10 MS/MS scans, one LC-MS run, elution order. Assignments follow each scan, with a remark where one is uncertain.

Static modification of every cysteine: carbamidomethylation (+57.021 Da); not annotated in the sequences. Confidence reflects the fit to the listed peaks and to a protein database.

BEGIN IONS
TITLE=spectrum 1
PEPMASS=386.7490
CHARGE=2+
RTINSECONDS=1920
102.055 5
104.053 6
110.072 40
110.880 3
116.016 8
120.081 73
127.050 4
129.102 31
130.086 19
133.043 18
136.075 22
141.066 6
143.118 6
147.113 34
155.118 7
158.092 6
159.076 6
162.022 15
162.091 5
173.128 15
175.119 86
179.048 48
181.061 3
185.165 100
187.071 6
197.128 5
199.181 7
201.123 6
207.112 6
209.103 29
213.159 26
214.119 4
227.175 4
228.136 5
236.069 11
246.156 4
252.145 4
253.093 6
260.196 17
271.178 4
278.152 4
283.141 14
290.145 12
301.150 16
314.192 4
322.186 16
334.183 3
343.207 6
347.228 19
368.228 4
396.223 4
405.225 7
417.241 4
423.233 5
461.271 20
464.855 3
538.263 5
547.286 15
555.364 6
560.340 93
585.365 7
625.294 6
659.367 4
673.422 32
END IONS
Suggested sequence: VIVNSLK, probable, 95%
Mass error: -2.6 ppm | Share of listed intensity explained: 41%
Ion assignments:
| m/z | ion |
|---|---|
| 129.10 | y1-H2O |
| 130.09 | y1-NH3 |
| 147.11 | y1 |
| 185.17 | a2 |
| 213.16 | b2 |
| 260.20 | y2 |
| 283.14 | int. VNS-H2O |
| 301.15 | int. VNS |
| 347.23 | y3 |
| 461.27 | y4 |
| 560.34 | y5 |
| 673.42 | y6 |

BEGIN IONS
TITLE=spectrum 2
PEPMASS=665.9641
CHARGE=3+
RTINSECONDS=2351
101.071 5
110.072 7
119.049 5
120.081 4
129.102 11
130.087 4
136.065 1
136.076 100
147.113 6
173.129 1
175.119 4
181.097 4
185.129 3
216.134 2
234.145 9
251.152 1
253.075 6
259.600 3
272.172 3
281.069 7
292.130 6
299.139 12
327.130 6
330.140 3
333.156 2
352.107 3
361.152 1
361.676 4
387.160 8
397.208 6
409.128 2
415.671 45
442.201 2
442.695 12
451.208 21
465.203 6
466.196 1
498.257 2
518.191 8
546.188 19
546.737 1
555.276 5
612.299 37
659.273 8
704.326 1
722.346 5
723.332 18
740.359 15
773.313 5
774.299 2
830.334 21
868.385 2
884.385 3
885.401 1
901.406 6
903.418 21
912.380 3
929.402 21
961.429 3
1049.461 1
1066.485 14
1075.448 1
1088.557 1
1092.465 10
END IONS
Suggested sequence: unknown

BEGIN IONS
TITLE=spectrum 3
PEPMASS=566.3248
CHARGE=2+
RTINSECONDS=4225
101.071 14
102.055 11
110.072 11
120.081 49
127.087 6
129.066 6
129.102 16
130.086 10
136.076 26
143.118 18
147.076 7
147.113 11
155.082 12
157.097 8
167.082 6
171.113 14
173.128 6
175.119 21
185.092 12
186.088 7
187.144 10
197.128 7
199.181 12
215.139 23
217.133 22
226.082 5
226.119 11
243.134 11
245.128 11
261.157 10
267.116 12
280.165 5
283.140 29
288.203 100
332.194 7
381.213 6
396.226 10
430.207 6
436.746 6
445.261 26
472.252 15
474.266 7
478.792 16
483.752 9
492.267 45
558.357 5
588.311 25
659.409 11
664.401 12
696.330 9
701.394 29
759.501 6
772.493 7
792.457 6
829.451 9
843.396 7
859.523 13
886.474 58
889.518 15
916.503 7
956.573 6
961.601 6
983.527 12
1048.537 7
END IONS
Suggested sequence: LEPQGLLYAK, probable, 85% / anything else, outside chance, 15%
Mass error: +1.3 ppm | Share of listed intensity explained: 20%
Ion assignments:
| m/z | ion |
|---|---|
| 101.07 | Imm-Q |
| 102.06 | Imm-E |
| 129.10 | y1-H2O |
| 130.09 | y1-NH3 |
| 136.08 | Imm-Y |
| 147.11 | y1 |
| 215.14 | a2 |
| 243.13 | b2 |
| 381.21 | y3 |
| 436.75 | y8-NH3++ |
| 445.26 | y8++ |
| 664.40 | y6 |
| 792.46 | y7 |
| 889.52 | y8 |
Likely also present: FPGQLNADLR/2 at m/z 565.80, with y1 175.12, b2 245.13, y2 288.20, b4 430.21, y4 474.27, y5 588.31, y6 701.39, y7 829.45, b8 843.40, y8 886.47, y9 983.53

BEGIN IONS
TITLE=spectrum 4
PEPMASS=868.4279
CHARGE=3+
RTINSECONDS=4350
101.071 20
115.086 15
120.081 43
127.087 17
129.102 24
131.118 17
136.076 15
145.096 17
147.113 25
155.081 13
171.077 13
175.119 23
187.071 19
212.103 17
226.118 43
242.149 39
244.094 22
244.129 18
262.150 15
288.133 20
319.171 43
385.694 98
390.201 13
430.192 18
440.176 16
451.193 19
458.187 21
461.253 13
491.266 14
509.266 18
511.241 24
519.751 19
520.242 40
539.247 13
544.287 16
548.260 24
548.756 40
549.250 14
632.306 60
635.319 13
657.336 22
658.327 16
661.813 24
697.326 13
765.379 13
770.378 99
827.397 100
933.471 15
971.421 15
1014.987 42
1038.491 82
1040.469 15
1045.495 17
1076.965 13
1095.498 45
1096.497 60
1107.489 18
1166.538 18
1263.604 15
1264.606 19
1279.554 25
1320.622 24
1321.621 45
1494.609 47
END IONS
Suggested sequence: no peptide assigned

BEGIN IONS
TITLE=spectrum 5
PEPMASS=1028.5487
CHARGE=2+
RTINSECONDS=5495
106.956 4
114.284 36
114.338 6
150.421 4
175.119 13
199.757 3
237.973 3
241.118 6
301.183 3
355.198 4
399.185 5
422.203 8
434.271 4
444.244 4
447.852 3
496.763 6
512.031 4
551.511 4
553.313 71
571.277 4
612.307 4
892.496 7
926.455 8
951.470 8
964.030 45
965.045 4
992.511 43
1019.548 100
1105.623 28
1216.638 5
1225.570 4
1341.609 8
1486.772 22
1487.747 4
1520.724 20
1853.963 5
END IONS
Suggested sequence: unknown

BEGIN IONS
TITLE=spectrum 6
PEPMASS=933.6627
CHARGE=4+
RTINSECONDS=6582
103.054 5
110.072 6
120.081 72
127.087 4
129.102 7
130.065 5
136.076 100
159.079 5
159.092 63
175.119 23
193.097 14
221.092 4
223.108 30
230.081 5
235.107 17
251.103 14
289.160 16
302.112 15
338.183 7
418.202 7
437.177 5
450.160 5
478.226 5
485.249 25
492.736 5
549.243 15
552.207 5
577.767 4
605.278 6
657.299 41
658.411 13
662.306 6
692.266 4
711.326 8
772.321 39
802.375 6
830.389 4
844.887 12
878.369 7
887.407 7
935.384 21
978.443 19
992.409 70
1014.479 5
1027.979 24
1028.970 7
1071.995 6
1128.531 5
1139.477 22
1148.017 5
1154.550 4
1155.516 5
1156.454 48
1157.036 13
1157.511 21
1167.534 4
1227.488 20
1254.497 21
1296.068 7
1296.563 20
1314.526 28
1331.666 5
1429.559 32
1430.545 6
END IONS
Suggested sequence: unknown
Several fragments fit a peptide of similar m/z: SYWDSAYDDDVMENR/2 at m/z 933.37, with y1 175.12, b2 251.10, y2 289.16, y3 418.20, y4 549.24, b4 552.21, y7 878.37, y9 1156.45, y10 1227.49, y11 1314.53, y12 1429.56

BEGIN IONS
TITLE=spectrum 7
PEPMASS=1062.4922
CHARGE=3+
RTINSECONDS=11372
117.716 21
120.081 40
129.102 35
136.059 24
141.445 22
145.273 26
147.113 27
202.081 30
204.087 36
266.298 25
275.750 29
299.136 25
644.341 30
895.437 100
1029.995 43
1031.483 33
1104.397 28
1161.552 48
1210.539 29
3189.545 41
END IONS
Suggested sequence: unassigned

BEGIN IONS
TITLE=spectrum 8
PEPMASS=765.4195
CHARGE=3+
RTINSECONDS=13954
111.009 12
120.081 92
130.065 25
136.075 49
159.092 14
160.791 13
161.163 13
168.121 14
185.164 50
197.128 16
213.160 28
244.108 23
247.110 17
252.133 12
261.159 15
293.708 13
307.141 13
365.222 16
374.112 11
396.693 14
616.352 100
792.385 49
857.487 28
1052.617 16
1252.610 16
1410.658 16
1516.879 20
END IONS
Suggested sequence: VLVDVATFPVYTMGAIPIVCK selected as M+1, favoured, 80% / anything else, outside chance, 20%
Ion assignments:
| m/z | ion |
|---|---|
| 120.08 | Imm-F |
| 136.08 | Imm-Y |
| 185.16 | a2 |
| 197.13 | int. PV |
| 213.16 | b2 |
| 307.14 | y2 |
| 365.22 | y6++ |
| 616.35 | y5 |
| 857.49 | y8 |

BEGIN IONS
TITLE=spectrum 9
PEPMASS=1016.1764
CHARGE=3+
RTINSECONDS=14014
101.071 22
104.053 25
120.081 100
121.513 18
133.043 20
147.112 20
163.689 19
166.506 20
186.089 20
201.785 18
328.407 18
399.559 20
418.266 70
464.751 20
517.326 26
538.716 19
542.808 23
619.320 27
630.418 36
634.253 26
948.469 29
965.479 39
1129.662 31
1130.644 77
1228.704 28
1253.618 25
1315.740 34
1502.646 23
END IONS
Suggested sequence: none found

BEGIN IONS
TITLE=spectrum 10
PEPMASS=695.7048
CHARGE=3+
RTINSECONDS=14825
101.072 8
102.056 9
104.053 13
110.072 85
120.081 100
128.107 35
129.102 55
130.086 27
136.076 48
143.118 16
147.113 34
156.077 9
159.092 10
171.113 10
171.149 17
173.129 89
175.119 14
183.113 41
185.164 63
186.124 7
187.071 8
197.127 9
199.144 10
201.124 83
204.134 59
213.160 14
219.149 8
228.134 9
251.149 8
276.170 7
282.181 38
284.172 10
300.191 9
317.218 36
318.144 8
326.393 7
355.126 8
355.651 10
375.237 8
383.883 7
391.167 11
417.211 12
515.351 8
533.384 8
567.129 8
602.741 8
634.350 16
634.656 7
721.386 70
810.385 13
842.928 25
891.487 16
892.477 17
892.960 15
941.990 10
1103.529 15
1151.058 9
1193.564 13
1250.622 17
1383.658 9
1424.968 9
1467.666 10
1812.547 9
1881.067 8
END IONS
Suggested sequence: unassigned

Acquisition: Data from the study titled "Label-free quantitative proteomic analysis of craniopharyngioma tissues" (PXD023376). Origin (species): Homo sapiens. Conditions of this sample: material: tumor tissue; clinical group: adamantinomatous craniopharyngioma. The proteins were cleaved with trypsin. Setup: Q Exactive Plus, HCD.